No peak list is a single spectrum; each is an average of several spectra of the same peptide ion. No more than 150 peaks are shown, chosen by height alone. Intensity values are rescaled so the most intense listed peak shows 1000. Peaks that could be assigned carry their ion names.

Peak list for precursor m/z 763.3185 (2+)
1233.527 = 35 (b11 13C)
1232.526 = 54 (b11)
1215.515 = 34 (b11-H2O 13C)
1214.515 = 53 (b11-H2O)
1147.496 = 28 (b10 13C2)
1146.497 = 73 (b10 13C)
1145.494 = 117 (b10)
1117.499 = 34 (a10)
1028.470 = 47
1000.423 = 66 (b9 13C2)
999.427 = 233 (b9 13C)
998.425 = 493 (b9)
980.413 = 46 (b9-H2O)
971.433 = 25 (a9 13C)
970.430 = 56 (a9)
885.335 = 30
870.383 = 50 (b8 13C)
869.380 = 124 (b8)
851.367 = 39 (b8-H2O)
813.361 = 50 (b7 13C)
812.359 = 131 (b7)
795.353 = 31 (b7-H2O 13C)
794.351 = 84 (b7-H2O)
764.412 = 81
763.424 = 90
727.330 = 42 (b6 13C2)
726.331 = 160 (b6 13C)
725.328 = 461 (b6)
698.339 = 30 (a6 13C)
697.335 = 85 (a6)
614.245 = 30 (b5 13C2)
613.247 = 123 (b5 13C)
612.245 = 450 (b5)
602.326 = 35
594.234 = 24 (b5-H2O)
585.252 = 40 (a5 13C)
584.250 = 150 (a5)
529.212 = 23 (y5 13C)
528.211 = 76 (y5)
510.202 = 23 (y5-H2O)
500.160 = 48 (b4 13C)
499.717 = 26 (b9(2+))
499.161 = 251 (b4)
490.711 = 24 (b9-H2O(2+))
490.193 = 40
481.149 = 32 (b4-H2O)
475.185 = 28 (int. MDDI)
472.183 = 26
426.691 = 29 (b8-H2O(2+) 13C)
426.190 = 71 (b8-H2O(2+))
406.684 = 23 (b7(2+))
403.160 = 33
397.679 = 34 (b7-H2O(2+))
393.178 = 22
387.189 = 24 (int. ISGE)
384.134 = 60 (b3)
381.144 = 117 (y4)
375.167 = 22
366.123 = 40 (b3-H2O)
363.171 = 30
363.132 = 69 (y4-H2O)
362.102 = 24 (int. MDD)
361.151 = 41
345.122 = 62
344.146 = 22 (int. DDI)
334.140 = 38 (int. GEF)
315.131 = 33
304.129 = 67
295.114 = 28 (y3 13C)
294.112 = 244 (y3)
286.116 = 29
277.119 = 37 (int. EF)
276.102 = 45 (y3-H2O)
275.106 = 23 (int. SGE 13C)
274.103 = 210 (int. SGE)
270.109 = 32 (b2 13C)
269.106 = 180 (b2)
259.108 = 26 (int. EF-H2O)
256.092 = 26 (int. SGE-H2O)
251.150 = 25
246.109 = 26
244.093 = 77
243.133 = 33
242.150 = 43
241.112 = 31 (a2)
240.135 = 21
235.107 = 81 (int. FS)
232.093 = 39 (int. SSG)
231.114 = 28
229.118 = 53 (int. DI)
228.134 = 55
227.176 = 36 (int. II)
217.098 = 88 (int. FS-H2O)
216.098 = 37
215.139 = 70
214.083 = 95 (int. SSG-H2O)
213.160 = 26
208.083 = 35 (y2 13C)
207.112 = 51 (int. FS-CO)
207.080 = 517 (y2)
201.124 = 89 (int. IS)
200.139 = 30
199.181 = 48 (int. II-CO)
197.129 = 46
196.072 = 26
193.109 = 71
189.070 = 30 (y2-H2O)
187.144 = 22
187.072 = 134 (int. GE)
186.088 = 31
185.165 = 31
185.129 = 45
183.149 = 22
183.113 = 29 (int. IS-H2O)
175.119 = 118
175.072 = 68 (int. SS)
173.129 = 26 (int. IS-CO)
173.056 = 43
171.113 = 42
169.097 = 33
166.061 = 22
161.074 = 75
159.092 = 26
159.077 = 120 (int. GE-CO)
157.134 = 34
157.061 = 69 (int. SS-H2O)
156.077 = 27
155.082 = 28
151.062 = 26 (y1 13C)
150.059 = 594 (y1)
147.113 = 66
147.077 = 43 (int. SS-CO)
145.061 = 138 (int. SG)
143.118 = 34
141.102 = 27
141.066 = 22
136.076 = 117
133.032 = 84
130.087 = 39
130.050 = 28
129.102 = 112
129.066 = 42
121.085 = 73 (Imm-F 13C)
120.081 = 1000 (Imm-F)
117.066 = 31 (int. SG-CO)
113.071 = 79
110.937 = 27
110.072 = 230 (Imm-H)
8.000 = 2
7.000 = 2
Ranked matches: {"HMDDIISGEFSSGM": "confident"}
PTMs: none
Elemental formula: C63H96N16O24S2
Monoisotopic mass: 1524.6225 Da
Explained intensity: 78%
Source protein: Ketol-acid reductoisomerase (NADP(+)) (ilvC, P05793)
Location: 303-316
Order not shown by the fragments: H1-M2

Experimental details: Organism(s): Escherichia coli. How were the ions fragmented? By HCD.